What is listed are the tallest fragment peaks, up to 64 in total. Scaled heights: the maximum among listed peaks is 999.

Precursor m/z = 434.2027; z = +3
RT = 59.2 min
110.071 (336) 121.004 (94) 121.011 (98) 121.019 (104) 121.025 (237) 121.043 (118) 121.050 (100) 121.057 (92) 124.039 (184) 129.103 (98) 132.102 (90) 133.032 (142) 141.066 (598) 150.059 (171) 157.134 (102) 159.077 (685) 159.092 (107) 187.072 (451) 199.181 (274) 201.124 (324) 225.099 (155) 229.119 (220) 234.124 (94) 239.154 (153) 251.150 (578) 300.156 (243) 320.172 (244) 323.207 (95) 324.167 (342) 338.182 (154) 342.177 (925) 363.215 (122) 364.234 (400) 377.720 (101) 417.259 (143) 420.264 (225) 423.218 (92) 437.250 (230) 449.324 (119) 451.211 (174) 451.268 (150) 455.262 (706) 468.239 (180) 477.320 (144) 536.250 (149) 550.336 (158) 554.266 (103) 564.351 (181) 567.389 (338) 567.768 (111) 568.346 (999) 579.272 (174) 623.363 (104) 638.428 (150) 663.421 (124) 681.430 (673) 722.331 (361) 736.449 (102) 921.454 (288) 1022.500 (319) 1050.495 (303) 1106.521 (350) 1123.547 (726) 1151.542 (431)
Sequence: RYMQWRETM
Reliability: confident
Formula: C56H85N17O15S2 | Matched intensity: 21% | Bond coverage: 7 of 8 | From protein: Inositol-trisphosphate 3-kinase C (ITPKC, Q96DU7) | Stretches of unproven order: R1-Y2
What each peak is: y1 = 150.059 | Imm-W = 159.092 | b2 = 320.172 | a3 = 423.218 | b3 = 451.211 | y4 = 536.250 | b4 = 579.272 | y5 = 722.331 | b6 = 921.454 | a7 = 1022.500 | b7 = 1050.495 | a8 = 1123.547 | b8 = 1151.542

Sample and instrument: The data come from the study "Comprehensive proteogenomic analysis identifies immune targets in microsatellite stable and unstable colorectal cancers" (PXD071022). organism=Homo sapiens. Sample details: material: primary tumor tissue (large intestine); clinical group: colorectal adenocarcinoma; extract: HLA class I peptides (W6/32 immunoprecipitation). There was no protease digestion in this experiment. Instrument used: Orbitrap Ascend.